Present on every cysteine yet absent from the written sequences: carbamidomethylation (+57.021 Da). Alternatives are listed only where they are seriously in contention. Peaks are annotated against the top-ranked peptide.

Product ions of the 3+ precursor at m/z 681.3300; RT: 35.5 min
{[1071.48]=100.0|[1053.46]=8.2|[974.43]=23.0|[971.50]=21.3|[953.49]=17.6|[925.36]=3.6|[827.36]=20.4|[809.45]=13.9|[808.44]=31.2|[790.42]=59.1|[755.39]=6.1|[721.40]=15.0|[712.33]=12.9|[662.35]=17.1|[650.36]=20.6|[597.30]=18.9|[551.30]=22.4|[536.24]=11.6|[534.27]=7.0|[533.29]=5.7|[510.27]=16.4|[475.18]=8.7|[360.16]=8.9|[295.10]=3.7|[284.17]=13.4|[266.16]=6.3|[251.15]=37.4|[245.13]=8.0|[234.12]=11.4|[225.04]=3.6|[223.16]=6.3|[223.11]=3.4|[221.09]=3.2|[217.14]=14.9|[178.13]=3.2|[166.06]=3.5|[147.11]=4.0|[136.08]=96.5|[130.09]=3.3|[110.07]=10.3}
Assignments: y1 +K 147.11, y2 +H 284.17, y4 +PE 510.27, y5 +S 597.30, y6 +D 712.33, y7 +D 827.36, y8 +F 974.43, y9 +P 1071.48, y9++ 536.24, b2 +LH 251.15, b6 551.30, b7 +V 650.36, b8 +A 721.40, b9 +S 808.44, b10 +Y 971.50, y1-NH3 130.09, y2-H2O 266.16, y9-H2O 1053.46, b6-H2O 533.29, b9-H2O 790.42, b10-H2O 953.49, a2 223.16, internal PF-CO 217.14, internal PF 245.13, internal PFD 360.16, internal PFDD 475.18, immonium H 110.07, immonium Y 136.08
Assignment: LHGGSVVASYPFDDSPEHK (0.99)
PTMs: none | Molecular formula: C91H132N24O30 | Mass error: +6.9 ppm | Intensity explained: 89% | Backbone bonds with an ion: 13 of 18 | Organism: Homo sapiens | Order not fixed by the main ion series: L1-H2, G3-V6, P16-E17

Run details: Sample species: Homo sapiens. Fragmentation was carried out by HCD.